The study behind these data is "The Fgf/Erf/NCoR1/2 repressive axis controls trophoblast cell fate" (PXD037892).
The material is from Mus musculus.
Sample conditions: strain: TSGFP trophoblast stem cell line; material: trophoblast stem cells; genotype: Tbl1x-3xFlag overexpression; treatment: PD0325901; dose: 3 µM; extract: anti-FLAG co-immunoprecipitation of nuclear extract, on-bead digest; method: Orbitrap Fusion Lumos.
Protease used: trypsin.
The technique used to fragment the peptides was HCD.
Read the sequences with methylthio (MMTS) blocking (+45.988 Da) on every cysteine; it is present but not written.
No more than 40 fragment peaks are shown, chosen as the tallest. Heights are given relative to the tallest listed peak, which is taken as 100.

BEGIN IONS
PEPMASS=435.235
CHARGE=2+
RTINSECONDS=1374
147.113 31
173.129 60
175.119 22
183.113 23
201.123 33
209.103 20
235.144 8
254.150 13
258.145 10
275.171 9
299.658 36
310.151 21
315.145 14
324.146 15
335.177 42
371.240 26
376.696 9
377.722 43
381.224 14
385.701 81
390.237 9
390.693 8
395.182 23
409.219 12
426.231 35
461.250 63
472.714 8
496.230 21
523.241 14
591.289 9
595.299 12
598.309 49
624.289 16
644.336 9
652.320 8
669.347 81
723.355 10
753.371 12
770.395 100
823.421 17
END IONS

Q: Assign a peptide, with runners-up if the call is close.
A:
1) VTAHWQK (confidence 99%)

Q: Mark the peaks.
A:
- y6, 770.395
- y5, 669.347
- y6++, 385.701
- y3, 461.250
- a2, 173.129
- y4, 598.309
- y5++, 335.177
- y4++, 299.658
- precursor-H2O++, 426.231
- b2, 201.123
- y1, 147.113
- internal-AHW, 395.182
- b2-H2O, 183.113
- internal-TAH, 310.151
- internal-TAHW, 496.230
- internal-AH, 209.103
- internal-HW, 324.146
- internal-AHWQ, 523.241
- internal-WQ, 315.145
- a4, 381.224
- b3-H2O, 254.150
- b5, 595.299
- b4, 409.219
- y6-NH3, 753.371
- b6, 723.355
- y2-NH3, 258.145
- y6-H2O++, 376.696
- y2, 275.171
- y5-NH3, 652.320

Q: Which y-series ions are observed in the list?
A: y1, y2, y3, y4, y5 and y6.